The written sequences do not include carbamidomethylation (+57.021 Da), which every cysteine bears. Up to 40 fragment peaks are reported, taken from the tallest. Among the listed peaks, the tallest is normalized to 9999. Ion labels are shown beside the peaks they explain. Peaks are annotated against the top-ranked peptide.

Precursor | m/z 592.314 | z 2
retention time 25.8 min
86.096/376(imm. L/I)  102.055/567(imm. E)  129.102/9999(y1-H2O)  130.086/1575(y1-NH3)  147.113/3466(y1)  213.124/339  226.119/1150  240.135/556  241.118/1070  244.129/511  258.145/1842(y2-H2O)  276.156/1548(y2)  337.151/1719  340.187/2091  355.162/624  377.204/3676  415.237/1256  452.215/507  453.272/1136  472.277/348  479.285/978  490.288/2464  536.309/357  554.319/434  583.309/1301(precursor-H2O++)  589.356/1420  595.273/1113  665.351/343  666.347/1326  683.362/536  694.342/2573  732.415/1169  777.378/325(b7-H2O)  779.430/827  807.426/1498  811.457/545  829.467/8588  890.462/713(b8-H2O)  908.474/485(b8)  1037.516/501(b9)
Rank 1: (+26)-VEAPKEDIEK
Confidence in the match: 0.40
Other possibilities: none found

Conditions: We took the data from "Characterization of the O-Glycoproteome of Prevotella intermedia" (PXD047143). The biological material was derived from Prevotella intermedia ATCC 25611 = DSM 20706. Sample conditions: strain: ATCC 25611. The peptides come from proteins digested with trypsin. The measurements were made on Orbitrap Fusion Lumos.